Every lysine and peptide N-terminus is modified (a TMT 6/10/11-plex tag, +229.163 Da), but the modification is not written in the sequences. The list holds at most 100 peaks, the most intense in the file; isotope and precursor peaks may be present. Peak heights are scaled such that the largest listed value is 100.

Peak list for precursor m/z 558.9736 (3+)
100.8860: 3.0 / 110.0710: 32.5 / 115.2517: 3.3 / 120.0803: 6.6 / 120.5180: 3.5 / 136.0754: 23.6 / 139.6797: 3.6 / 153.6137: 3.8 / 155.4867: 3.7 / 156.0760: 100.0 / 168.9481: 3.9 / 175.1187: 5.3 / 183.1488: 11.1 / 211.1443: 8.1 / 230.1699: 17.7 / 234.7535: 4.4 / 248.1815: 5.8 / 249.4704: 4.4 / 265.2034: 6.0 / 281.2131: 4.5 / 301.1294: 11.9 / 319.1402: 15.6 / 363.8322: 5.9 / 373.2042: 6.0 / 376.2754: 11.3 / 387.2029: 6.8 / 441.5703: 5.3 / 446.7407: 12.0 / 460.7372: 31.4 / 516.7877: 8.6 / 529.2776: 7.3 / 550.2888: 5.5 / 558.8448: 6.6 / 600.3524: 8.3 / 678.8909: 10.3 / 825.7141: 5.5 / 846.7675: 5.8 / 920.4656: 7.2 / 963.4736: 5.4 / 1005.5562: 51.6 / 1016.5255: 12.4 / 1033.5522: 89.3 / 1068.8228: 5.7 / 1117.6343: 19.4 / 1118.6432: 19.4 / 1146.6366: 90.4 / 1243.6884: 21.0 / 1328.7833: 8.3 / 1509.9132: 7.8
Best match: EREEFLIPIYH
Match probability: 99%
Mods: only the fixed ones; Elemental formula: C76[13C]4H120N17[15N]O21; Calculated monoisotopic mass: 1673.8980 Da; Intensity explained: 76%; Bonds covered: 7 of 10; Source protein: Acetyl-CoA carboxylase 1 (ACACA, A0A8C0RX08); Residues: 2207-2217; Residues the ladder does not order: E1-E4
Labelled peaks: 156.0760 y1+, 1146.6366 b7+, 1033.5522 b6+, 1005.5562 a6+, 110.0710 imm. H, 460.7372 b5++, 136.0754 imm. Y, 1243.6884 b8+, 1118.6432 a7+, 230.1699 intact tag, 319.1402 y2+, 1016.5255 b6-NH3+, 301.1294 y2-H2O+, 183.1488 int. IP-CO, 678.8909 b9++, 211.1443 int. IP, 529.2776 y4+, 920.4656 b5+, 387.2029 b4++, 120.0803 imm. F

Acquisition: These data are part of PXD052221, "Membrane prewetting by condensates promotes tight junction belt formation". The analysed material came from Canis lupus familiaris. Conditions of this sample: strain: MDCK-II. enzyme=trypsin. The instrument was Orbitrap Fusion Lumos.